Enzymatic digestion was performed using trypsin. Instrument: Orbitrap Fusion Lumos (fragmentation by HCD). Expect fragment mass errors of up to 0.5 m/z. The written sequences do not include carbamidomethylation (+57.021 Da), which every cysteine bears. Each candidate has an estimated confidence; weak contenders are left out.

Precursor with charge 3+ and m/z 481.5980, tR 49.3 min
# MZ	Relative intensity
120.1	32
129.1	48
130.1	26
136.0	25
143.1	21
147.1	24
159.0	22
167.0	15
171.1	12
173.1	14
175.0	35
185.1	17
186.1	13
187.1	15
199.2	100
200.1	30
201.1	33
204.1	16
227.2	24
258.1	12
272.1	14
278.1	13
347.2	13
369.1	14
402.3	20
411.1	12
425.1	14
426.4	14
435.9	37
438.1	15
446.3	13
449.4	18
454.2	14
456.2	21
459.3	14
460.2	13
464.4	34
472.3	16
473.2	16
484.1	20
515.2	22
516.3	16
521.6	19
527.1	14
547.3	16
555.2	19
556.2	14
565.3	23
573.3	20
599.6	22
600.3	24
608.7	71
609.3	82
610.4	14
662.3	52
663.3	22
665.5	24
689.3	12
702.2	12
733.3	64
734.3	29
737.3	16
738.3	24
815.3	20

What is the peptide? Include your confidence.
LISSDGHAFIINR
Match probability: 0.99
Other contenders: none found

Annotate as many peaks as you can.
120.1 = immonium F; 175.0 = y1; 199.2 = a2; 227.2 = b2; 402.3 = y3; 435.9 = y7++; 464.4 = y8++; 515.2 = y4; 555.2 = b6-H2O; 565.3 = y10++; 573.3 = b6; 608.7 = y11++; 662.3 = y5; 663.3 = y5 13C; 665.5 = y12++; 733.3 = y6; 734.3 = y6 13C

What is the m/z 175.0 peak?
m/z 175.0 = y1; the last residue (R), charge 1+.

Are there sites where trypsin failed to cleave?
No missed cleavages.